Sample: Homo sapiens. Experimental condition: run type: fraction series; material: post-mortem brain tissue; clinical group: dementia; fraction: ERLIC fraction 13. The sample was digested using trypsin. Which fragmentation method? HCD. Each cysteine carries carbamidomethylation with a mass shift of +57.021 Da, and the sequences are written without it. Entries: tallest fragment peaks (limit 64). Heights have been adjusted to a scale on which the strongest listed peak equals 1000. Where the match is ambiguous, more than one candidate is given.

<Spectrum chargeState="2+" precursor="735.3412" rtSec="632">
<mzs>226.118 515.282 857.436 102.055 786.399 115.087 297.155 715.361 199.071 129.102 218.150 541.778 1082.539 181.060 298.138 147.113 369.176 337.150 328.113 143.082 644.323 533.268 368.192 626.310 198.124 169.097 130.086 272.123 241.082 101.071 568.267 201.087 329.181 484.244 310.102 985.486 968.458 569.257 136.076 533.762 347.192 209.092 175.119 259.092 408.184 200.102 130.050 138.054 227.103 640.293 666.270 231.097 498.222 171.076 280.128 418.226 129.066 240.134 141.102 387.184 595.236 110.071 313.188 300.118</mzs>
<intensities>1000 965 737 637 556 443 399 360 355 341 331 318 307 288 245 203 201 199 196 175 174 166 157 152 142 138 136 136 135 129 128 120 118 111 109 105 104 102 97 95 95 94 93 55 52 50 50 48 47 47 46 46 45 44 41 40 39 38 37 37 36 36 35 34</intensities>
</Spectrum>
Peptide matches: {"(+42.01)-ESEPQAAAEPAEAK": "99%"}
Formula: C61H96N16O26
Calculated mass: 1468.6682 Da
Precursor error: -0.2 ppm
Explained intensity: 82%
Taxon: Homo sapiens
Order not fixed by the main ion series: E1-S2
Assigned peaks:
imm. Q 101.071
imm. E 102.055
internal-AA-CO 115.087
y1-H2O 129.102
y1-NH3 130.086
internal-PA-CO 141.102
internal-AA 143.082
y1 147.113
internal-PA 169.097
internal-PQ-CO 198.124
internal-QA 200.102
internal-AE 201.087
internal-EP-H2O 209.092
y2 218.150
internal-PQ 226.118
internal-EP 227.103
a2 231.097
b2-H2O 241.082
b2 259.092
internal-AAE 272.123
internal-AEP-H2O 280.128
internal-PQA 297.155
internal-AEP 298.138
y3-H2O 329.181
y3 347.192
internal-PQAA 368.192
internal-AAEP 369.176
y4 418.226
y10-H2O²⁺ 484.244
y5 515.282
y11-NH3²⁺ 533.268
y11²⁺ 541.778
b5-H2O 595.236
y6-H2O 626.310
y6 644.323
b6-H2O 666.270
y7 715.361
y8 786.399
y9 857.436
y10-NH3 968.458
y10 985.486
y11 1082.539